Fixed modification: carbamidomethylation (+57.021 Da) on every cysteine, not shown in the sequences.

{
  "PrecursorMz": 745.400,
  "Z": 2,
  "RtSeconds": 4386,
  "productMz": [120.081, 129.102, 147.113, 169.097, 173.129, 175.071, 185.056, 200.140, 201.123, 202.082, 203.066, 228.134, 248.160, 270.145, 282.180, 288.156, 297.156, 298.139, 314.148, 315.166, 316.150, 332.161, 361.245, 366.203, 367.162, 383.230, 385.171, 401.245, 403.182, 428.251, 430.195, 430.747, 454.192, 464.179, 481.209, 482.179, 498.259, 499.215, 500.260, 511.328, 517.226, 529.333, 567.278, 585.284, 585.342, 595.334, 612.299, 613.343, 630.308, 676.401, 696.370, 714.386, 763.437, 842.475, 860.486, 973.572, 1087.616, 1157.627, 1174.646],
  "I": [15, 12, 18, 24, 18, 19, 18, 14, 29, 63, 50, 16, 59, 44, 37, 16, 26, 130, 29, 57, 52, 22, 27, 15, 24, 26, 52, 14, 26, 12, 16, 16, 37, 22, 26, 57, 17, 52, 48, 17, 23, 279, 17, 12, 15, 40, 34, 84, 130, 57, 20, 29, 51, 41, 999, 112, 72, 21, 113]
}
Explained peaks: y1 = 147.113, y2 = 248.160, y3 = 361.245, y5 = 529.333, y6 = 676.401, y7 = 763.437, y8 = 860.486, y8^2+ = 430.747, y9 = 973.572, y10 = 1087.616, y11 = 1174.646, b2 = 203.066, b3 = 316.150, b4 = 403.182, b5 = 517.226, b6 = 630.308, y1-18 = 129.102, y5-18 = 511.328, y8-18 = 842.475, y11-17 = 1157.627, b2-18 = 185.056, b3-18 = 298.139, b4-18 = 385.171, b5-18 = 499.215, b6-18 = 612.299, a2 = 175.071, a3 = 288.156, internal PA = 169.097, internal SL-28 = 173.129, internal NL-28 = 200.140, internal SL = 201.123, internal SN = 202.082, internal NL = 228.134, internal PAI = 282.180, internal LSN-18 = 297.156, internal PSF-18 = 314.148, internal LSN = 315.166, internal PSF = 332.161, internal PAIT = 383.230, internal LSNL = 428.251, immonium F = 120.081
Best hit: DSLSNLPSFPAITK
Estimated confidence: 0.99
Also possible: -
Chemical formula: C67H108N16O22 | Calculated mass: 1488.7824 Da | Explained intensity: 84% | Bonds covered: 11 of 13 | Observed mass: 1488.785 Da | Order not shown by the fragments: D1-S2, P10-A11

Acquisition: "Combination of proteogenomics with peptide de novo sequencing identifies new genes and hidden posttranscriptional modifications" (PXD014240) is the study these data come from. Sample: Sordaria macrospora. Experimental condition: strain: R19027 (wild type); genotype: wild type; genome: PRJNA391581; material: mycelium; time: 7 days; medium: BMM liquid medium; method: trypsin digestion, pH 8. Proteolytic enzyme: trypsin.